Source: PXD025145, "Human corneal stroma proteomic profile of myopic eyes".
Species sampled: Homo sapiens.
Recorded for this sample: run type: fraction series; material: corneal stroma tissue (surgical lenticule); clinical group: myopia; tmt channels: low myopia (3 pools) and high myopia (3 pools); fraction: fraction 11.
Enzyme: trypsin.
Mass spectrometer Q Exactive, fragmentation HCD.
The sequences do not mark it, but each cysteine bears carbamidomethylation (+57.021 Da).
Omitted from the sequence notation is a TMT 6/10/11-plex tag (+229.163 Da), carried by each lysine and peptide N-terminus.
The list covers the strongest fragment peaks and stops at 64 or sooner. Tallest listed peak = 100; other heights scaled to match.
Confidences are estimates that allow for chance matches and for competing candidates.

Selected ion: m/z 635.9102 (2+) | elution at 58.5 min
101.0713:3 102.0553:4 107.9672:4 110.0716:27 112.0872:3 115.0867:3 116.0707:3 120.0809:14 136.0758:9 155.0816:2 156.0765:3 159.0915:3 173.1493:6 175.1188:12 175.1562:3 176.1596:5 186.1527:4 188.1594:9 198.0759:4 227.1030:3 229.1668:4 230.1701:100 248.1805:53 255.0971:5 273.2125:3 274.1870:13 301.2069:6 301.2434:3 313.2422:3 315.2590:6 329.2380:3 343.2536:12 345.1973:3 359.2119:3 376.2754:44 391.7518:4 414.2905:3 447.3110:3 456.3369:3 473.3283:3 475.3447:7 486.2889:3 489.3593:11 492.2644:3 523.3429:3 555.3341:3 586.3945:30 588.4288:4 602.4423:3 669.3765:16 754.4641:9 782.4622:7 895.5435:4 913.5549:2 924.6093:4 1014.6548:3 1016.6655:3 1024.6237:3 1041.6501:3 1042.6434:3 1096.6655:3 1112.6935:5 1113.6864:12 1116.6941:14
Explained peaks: 376.2754 = y1 | 489.3593 = y2 | 602.4423 = y3 | 343.2536 = b1 | 555.3341 = b3 | 669.3765 = b4 | 782.4622 = b5 | 895.5435 = b6 | 315.2590 = a1 | 754.4641 = a5 | 230.1701 = cleaved tag
Best match: LDPNLLK
Match probability: 90%
Mods: only the fixed ones
Formula: C53[13C]8H105N11[15N]2O15
Monoisotopic mass: 1269.8062 Da
Intensity explained: 39%
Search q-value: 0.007
Source protein: Rho GTPase-activating protein 5 (ARHGAP5, Q13017)
Position in protein: 1054-1060
Organism: Homo sapiens
Observed mass: 1269.806 Da
Residues the ladder does not order: D2-P3